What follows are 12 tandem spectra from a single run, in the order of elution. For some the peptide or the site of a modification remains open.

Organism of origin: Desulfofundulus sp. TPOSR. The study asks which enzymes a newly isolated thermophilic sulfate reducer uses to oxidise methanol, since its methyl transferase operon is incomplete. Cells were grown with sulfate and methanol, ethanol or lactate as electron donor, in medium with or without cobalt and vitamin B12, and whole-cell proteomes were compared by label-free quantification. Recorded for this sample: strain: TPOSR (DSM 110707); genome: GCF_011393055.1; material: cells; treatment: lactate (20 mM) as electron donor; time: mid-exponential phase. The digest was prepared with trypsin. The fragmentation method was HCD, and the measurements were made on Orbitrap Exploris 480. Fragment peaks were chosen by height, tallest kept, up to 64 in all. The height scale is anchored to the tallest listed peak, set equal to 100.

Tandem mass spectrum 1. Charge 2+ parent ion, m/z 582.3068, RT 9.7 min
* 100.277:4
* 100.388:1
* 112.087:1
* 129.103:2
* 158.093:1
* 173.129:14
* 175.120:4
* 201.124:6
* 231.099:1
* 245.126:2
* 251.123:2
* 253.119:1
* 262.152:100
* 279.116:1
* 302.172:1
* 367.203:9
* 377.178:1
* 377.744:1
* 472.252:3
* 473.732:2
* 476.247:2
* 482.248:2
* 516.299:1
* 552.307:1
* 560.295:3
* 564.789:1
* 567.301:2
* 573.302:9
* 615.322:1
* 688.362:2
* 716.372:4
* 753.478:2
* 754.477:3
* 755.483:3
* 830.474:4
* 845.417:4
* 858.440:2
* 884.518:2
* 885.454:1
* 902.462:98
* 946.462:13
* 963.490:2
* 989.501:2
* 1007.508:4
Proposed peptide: SITETRVDSR
How sure: almost certain
Mods: none
Monoisotopic mass: 1162.5942 Da
Precursor mass error: +4.1 ppm
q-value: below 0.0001
Measured neutral mass: 1162.599 Da
Order not shown by the fragments: S1-I2, T5-R6
Peaks accounted for: imm. R-NH3 (112.087), y1-NH3 (158.093), a2 (173.129), y1 (175.120), b2 (201.124), int TE (231.099), y2-NH3 (245.126), y2 (262.152), b3 (302.172), y6^2 (367.203), y3 (377.178), int TRVD (472.252), y8-NH3^2 (473.732), y4 (476.247), y8^2 (482.248), parent-H2O^2 (573.302), y5-NH3 (615.322), b6 (688.362), y6-NH3 (716.372), y7-NH3 (845.417), b8 (902.462), y8-NH3 (946.462), y8 (963.490), b9 (989.501)

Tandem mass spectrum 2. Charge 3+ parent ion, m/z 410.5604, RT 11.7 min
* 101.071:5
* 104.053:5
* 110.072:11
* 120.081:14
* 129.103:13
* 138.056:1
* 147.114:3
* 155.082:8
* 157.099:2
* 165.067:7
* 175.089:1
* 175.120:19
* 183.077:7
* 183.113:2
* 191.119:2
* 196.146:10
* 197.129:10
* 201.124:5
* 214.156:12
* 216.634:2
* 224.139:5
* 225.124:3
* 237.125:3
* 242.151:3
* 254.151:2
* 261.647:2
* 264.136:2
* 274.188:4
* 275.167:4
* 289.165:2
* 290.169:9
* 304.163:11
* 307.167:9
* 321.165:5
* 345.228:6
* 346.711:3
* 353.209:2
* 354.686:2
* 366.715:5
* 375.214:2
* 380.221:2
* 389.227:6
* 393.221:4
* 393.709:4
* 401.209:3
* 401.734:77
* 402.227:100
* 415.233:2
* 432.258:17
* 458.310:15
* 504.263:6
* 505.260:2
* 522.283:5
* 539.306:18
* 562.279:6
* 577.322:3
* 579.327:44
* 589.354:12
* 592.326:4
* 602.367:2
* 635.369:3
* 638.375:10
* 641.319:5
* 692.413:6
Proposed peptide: M[Oxidation]RVTHMLVAR
How sure: highly likely
Mods: oxidation on M1
Monoisotopic mass: 1228.6533 Da
Precursor mass error: +5.0 ppm
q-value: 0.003
Measured neutral mass: 1228.659 Da
Order not shown by the fragments: M1-T4, V8-A9
Peaks accounted for: imm. M (104.053), imm. H (110.072), y1 (175.120), b5^2 (321.165), y3 (345.228), parent-CH4SO^3 (389.227), y4 (458.310), b4 (504.263), b5-CH4SO (577.322), y5 (589.354), b5 (641.319)

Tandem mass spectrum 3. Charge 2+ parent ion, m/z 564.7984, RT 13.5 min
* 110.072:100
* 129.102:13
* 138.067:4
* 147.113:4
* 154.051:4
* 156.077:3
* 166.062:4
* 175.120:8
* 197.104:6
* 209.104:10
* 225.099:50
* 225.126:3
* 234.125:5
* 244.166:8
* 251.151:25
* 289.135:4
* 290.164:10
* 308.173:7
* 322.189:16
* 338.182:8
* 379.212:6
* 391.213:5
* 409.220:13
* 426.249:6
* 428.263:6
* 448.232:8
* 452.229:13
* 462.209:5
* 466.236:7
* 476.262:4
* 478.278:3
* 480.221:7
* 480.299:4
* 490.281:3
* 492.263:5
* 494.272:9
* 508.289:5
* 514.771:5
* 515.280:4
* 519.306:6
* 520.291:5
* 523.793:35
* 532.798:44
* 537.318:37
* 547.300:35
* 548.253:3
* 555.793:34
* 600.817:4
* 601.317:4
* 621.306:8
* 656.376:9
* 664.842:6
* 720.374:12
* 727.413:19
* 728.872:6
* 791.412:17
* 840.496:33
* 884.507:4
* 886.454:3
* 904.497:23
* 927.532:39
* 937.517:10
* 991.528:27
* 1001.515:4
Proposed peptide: HSLAVEAVM[Oxidation]R
How sure: almost certain
Mods: oxidation on M9
Monoisotopic mass: 1127.5757 Da
Precursor mass error: +5.8 ppm
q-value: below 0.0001
Measured neutral mass: 1127.582 Da
Order not shown by the fragments: A7-M9
Peaks accounted for: imm. H (110.072), y1 (175.120), a2 (197.104), b2 (225.099), b3 (338.182), b4-H2O (391.213), b4 (409.220), y4-CH4SO (428.263), a5 (480.299), b5-H2O (490.281), y4 (492.263), b5 (508.289), parent-CH4SO^2 (532.798), parent-H2O^2 (555.793), y5 (621.306), y6-CH4SO (656.376), y6 (720.374), y7-CH4SO (727.413), y7 (791.412), y8-CH4SO (840.496), y8 (904.497), y9-CH4SO (927.532), y9 (991.528)

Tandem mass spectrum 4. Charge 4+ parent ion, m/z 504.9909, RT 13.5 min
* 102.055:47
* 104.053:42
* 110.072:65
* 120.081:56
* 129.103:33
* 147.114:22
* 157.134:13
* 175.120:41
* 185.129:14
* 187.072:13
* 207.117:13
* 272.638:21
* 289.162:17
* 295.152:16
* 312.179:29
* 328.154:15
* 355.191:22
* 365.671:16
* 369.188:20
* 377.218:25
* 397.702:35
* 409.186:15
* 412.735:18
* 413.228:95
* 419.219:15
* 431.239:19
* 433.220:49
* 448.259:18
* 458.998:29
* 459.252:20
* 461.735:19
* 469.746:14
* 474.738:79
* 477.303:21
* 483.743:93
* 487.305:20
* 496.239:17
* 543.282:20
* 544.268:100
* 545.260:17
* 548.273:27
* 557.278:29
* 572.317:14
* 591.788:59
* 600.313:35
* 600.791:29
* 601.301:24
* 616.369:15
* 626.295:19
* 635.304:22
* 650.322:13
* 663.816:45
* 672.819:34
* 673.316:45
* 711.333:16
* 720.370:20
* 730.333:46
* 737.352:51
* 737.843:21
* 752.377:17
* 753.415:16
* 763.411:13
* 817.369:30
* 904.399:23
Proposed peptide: TGRDGIHGATFSSGEMTHR
How sure: almost certain
Mods: none
Monoisotopic mass: 2015.9232 Da
Precursor mass error: +5.6 ppm
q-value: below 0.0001
Measured neutral mass: 2015.934 Da
Order not shown by the fragments: T1-I6
Peaks accounted for: imm. E (102.055), imm. M (104.053), imm. H (110.072), imm. F (120.081), y1 (175.120), int GE (187.072), y3^2 (207.117), y4^2 (272.638), y2-NH3 (295.152), y2 (312.179), y5-H2O^2 (328.154), y6^2 (365.671), b7^2 (369.188), b8^2 (397.702), y7^2 (409.186), y3 (413.228), b9^2 (433.220), b10-H2O^2 (474.738), b10^2 (483.743), y4 (544.268), b11-H2O^2 (548.273), b11^2 (557.278), a6 (572.317), b12-H2O^2 (591.788), b6 (600.313), b12^2 (600.791), b13-H2O^2 (635.304), b14-H2O^2 (663.816), b14^2 (672.819), y5 (673.316), y6 (730.333), b15^2 (737.352), y7 (817.369), y8 (904.399)

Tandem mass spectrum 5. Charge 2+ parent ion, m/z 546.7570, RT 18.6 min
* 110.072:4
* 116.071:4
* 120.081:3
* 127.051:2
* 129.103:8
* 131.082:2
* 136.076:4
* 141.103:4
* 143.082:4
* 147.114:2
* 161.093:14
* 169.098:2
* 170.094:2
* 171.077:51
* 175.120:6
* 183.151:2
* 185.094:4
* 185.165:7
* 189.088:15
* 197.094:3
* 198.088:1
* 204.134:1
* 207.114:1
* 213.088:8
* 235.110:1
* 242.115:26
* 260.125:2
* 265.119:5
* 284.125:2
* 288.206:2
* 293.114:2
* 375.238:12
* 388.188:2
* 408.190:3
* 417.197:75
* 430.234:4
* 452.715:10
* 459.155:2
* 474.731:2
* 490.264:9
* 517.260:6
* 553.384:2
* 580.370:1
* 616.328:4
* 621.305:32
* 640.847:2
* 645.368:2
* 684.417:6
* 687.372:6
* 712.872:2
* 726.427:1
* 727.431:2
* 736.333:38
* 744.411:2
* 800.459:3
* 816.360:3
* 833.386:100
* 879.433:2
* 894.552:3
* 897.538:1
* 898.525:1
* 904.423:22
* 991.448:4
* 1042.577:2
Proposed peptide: TSAPDMDSLR
How sure: almost certain
Mods: none
Monoisotopic mass: 1091.4917 Da
Precursor mass error: +7.1 ppm
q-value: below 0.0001
Measured neutral mass: 1091.499 Da
Order not shown by the fragments: none
Peaks accounted for: int AP-CO (141.103), a2 (161.093), int AP (169.098), b2-H2O (171.077), y1 (175.120), int PD-CO (185.094), b2 (189.088), int PD (213.088), b3-H2O (242.115), b3 (260.125), int APD (284.125), y2 (288.206), y3 (375.238), y7-H2O^2 (408.190), y7^2 (417.197), y8^2 (452.715), int PDMD (459.155), y4 (490.264), y5 (621.305), y6 (736.333), y7-NH3 (816.360), y7 (833.386), y8 (904.423), y9 (991.448)

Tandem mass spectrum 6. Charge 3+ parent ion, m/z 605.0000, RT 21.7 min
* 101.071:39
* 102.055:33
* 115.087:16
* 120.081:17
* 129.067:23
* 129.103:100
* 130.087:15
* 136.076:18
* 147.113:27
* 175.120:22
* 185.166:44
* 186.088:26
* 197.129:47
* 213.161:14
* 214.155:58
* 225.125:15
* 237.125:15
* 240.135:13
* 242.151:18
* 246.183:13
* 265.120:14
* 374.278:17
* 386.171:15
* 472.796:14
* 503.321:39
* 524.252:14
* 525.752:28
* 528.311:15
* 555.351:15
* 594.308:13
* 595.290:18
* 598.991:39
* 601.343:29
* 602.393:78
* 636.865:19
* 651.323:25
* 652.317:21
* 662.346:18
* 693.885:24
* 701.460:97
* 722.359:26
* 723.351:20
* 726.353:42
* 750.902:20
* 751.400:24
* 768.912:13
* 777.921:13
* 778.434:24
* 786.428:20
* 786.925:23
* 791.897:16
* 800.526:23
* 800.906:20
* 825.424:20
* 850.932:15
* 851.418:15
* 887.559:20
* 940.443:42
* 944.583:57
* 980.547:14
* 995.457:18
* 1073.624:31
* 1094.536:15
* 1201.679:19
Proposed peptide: QIANNAGAEGSVVVEKVK
How sure: almost certain
Mods: none
Monoisotopic mass: 1811.9741 Da
Precursor mass error: +2.2 ppm
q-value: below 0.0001
Measured neutral mass: 1811.978 Da
Order not shown by the fragments: Q1-I2, G7-A8
Peaks accounted for: a1 (101.071), imm. E (102.055), int AG (129.067), y1-H2O (129.103), y1-NH3 (130.087), y1 (147.113), int AN (186.088), a2 (214.155), b2-NH3 (225.125), b2 (242.151), y2 (246.183), y3 (374.278), y9^2 (472.796), y4 (503.321), b5-NH3 (524.252), y10-H2O^2 (528.311), b6-H2O (594.308), b6-NH3 (595.290), parent-H2O^3 (598.991), y12^2 (601.343), y5 (602.393), y13^2 (636.865), b7-H2O (651.323), y14^2 (693.885), y6 (701.460), b8-H2O (722.359), b8-NH3 (723.351), y15^2 (750.902), y15^2 13C (751.400), y16-NH3^2 (777.921), y16^2 (786.428), y16^2 13C (786.925), y7 (800.526), b17-NH3^2 (825.424), y8 (887.559), y9 (944.583), b11-H2O (995.457), y10 (1073.624), b12-H2O (1094.536), y12 (1201.679)

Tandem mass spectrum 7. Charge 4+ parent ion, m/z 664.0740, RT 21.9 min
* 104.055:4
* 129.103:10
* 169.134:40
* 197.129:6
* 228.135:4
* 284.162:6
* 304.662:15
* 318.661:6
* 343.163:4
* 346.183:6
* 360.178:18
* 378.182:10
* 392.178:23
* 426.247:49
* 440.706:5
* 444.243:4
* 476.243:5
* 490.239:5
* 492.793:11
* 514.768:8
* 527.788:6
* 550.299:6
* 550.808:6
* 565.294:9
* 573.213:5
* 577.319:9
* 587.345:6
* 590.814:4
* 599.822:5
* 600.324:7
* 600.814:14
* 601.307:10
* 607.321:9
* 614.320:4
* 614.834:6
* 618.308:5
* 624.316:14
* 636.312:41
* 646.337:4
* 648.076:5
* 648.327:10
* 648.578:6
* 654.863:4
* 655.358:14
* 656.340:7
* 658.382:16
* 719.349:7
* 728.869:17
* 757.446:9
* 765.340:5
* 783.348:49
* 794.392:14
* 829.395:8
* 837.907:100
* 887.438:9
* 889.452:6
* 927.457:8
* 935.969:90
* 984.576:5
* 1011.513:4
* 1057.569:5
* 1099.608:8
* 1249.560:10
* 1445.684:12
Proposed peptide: GSHSGPLM[Oxidation]PVSMQQATPSRFDGPPR
How sure: highly likely
Mods: oxidation on M8
Monoisotopic mass: 2652.2537 Da
Precursor mass error: +5.0 ppm
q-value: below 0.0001
Measured neutral mass: 2652.267 Da
Order not shown by the fragments: G1-L7, P17-D21, G22-R25
Peaks accounted for: imm. M (104.055), int PV-CO (169.134), int PV (197.129), int PVS (284.162), b7^2 (318.661), b8^2 (392.178), y4 (426.247), b9^2 (440.706), b10^2 (490.239), y9^2 (514.768), y10^2 (565.294), y11^2 (600.814), b7-H2O (618.308), y17^3 (624.316), b7 (636.312), parent-CH4SO^4 (648.076), parent-CH4SO^4 13C (648.327), parent-CH4SO^4 13C2 (648.578), b8-CH4SO (719.349), y13^2 (728.869), b8-H2O (765.340), b8 (783.348), y14^2 (794.392), y15-NH3^2 (829.395), y15^2 (837.907), y16^2 (887.438), y17-NH3^2 (927.457), y17^2 (935.969), y9-NH3 (1011.513)

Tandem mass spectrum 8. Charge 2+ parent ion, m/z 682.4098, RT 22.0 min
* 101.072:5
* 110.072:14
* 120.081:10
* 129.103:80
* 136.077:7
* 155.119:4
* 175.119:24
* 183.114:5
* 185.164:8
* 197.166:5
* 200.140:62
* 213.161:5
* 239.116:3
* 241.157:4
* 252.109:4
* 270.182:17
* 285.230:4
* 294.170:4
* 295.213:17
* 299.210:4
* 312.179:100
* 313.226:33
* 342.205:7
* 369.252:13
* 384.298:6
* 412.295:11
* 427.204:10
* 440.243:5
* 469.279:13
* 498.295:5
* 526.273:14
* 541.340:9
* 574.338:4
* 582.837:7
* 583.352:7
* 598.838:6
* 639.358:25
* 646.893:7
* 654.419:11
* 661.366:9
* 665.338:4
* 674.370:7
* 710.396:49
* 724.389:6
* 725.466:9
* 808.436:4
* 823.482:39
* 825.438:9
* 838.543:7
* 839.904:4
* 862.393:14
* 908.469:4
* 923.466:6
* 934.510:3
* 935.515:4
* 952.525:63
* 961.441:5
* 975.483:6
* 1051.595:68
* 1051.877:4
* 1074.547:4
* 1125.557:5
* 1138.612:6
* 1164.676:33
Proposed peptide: AKIVELALVDHR
How sure: almost certain
Mods: none
Monoisotopic mass: 1362.7983 Da
Precursor mass error: +4.9 ppm
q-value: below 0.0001
Measured neutral mass: 1362.805 Da
Order not shown by the fragments: none
Peaks accounted for: imm. H (110.072), y1 (175.119), b2-NH3 (183.114), int IV-CO (185.164), b2 (200.140), int IV (213.161), a3 (285.230), y2-H2O (294.170), b3-H2O (295.213), y2 (312.179), b3 (313.226), int IVE (342.205), a4 (384.298), b4 (412.295), y3 (427.204), y4 (526.273), b5 (541.340), y10-NH3^2 (574.338), y10^2 (582.837), y5 (639.358), y11^2 (646.893), b6 (654.419), y6 (710.396), b7 (725.466), y7 (823.482), b8 (838.543), y8-H2O (934.510), y8-H2O 13C (935.515), y8 (952.525), y9 (1051.595), y10 (1164.676)

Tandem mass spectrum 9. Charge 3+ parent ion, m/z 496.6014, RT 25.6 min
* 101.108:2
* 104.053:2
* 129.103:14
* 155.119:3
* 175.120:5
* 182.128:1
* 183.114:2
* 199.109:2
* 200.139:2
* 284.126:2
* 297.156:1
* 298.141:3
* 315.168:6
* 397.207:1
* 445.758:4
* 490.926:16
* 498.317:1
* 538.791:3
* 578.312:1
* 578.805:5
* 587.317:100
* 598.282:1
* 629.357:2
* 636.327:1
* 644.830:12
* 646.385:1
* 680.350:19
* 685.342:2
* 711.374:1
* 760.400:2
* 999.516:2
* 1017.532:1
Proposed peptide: KADPGELMMALRR
How sure: almost certain
Mods: none
Monoisotopic mass: 1486.7748 Da
Precursor mass error: +5.1 ppm
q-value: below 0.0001
Measured neutral mass: 1486.782 Da
Order not shown by the fragments: G5-E6, M9-R12
Peaks accounted for: a1 (101.108), imm. M (104.053), y1 (175.120), b2-H2O (182.128), b2-NH3 (183.114), b2 (200.139), int ADP (284.126), b3-H2O (297.156), b3-NH3 (298.141), b3 (315.168), int PGEL (397.207), y7^2 (445.758), parent-NH3^3 (490.926), y4-NH3 (498.317), y9^2 (538.791), y10-H2O^2 (578.312), y10-NH3^2 (578.805), y10^2 (587.317), b6 (598.282), y5-NH3 (629.357), y11^2 (644.830), y5 (646.385), y12^2 (680.350), b7 (711.374), y6-NH3 (760.400)

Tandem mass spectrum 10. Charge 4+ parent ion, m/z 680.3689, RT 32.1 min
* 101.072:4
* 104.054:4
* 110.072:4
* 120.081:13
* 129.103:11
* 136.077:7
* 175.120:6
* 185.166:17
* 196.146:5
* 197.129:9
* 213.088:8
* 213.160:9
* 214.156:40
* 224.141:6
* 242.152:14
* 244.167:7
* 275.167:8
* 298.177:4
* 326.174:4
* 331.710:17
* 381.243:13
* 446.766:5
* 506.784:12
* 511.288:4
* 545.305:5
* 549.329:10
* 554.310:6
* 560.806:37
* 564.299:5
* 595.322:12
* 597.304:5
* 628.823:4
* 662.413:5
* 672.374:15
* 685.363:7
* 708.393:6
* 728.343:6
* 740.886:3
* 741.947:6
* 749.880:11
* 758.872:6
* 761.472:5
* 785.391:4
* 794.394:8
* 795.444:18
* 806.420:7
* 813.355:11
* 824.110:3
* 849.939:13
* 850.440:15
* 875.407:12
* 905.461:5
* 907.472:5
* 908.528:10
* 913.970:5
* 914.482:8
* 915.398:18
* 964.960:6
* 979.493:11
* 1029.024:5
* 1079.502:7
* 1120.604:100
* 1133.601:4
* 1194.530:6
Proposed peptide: GRVVHLVMQSLELEDLPDEAGVRR
How sure: almost certain
Mods: none
Monoisotopic mass: 2717.4283 Da
Precursor mass error: +6.7 ppm
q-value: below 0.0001
Measured neutral mass: 2717.446 Da
Order not shown by the fragments: G1-H5, L16-R23
Peaks accounted for: imm. Q (101.072), imm. M (104.054), imm. H (110.072), y1 (175.120), b5^2 (275.167), b8^3 (298.177), int DLP (326.174), b6^2 (331.710), b7^2 (381.243), b8^2 (446.766), y9^2 (506.784), b10-H2O^2 (545.305), b5 (549.329), b10^2 (554.310), y10^2 (564.299), y11^2 (628.823), b6 (662.413), y12^2 (685.363), y13-H2O^2 (740.886), y13^2 (749.880), b7 (761.472), y7-NH3 (785.391), y14^2 (806.420), y15^2 (849.939), y15^2 13C (850.440), y16-NH3^2 (905.461), y16^2 (913.970), y17^2 (979.493), y18^2 (1029.024)
Likely also present: IVGFSTDQDGFFMESHPK/3 at m/z 681.32, with b2 (213.160), y2 (244.167), y5 (597.304), y6 (728.343), y7 (875.407), y9 (1079.502), y10 (1194.530)

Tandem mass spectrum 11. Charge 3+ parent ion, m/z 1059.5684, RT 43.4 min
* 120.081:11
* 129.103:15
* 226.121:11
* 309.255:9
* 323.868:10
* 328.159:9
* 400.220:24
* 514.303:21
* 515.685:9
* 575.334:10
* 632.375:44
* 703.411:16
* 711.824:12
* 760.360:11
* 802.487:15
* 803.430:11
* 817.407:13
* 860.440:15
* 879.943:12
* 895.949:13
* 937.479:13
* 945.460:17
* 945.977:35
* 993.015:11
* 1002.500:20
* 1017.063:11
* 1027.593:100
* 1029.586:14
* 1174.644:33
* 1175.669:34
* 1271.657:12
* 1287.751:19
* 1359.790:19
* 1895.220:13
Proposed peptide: KEAAPYMQKEEDVISVALFPQVAPQFLK
How sure: about even
Alternative assignments: KEAAPYMQKEEDVLSVALFPQVAPQFLK (about even)
These differ only by I and L, which have the same mass.
Measured neutral mass: 3175.683 Da
Peaks accounted for, taking the likeliest candidate: imm. F (120.081), y1-H2O (129.103), int PQ (226.121), b4 (400.220), y9^2 (514.303), y5 (632.375), y6 (703.411), b13^2 (760.360), y7 (802.487), b17^2 (945.460), b18-H2O^2 (993.015), y9 (1027.593), y10 (1174.644), y11 (1287.751)

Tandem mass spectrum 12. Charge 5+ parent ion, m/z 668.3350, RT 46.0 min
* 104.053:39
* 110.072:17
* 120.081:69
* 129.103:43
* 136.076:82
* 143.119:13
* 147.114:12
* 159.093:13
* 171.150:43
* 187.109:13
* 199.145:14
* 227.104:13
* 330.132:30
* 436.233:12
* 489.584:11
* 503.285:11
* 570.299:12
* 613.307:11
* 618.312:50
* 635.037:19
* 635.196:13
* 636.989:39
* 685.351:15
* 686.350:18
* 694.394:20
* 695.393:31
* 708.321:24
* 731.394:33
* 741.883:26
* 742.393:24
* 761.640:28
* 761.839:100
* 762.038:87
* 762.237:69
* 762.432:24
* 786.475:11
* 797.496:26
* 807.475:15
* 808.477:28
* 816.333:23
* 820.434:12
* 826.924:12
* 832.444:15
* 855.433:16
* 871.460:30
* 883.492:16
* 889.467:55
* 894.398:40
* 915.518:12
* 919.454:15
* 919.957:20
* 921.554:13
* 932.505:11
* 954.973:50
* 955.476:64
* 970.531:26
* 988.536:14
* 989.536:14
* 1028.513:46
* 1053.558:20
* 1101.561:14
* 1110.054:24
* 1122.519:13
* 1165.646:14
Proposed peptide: GFKEILEGKHDDLPEEAFYMVGTIDDAVAK
How sure: highly likely
Mods: none
Monoisotopic mass: 3336.6224 Da
Precursor mass error: +4.9 ppm
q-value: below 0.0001
Measured neutral mass: 3336.639 Da
Order not shown by the fragments: G1-D12, P14-E15, D26-A29
Peaks accounted for: imm. M (104.053), imm. H (110.072), imm. F (120.081), y1-H2O (129.103), imm. Y (136.076), y1 (147.114), int PE (227.104), y9-H2O^2 (436.233), y5 (503.285), b15^3 (570.299), b16^3 (613.307), y6 (618.312), b17^3 (636.989), b12^2 (685.351), y7 (731.394), b13^2 (741.883), y8 (832.444), y9-H2O (871.460), y9 (889.467), b16^2 (919.454), b16^2 13C (919.957), b17^2 (954.973), b17^2 13C (955.476), y10-H2O (970.531), y10 (988.536), y10 13C (989.536), b18^2 (1028.513), y11-H2O (1101.561), b19^2 (1110.054)
Likely also present: DVDIWAEMMAR/2 at m/z 668.81, with b3 (330.132), y6 (708.321), y7 (894.398), y9 (1122.519)